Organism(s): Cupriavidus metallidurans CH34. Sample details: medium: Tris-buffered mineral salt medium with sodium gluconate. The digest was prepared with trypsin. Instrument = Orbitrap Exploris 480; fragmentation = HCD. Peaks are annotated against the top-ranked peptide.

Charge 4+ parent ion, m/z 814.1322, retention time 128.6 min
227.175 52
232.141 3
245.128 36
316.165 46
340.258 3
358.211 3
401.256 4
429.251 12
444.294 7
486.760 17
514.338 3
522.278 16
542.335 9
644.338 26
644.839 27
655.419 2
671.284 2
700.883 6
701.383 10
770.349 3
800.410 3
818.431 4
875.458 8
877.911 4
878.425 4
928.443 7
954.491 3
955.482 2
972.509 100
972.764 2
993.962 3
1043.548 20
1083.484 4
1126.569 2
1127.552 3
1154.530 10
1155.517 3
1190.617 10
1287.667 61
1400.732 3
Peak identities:
* 877.91 = y15^2+
* 928.44 = y16^2+ +T
* 993.96 = y17^2+ +M
* 671.28 = b6
* 770.35 = b7 +V
* 1083.48 = b11
* 1154.53 = b12 +A
Proposed sequence: DVDGFHVANAGALMTGAPLFRPC[Carbamidomethyl]TPYGC[Carbamidomethyl]MK (60%)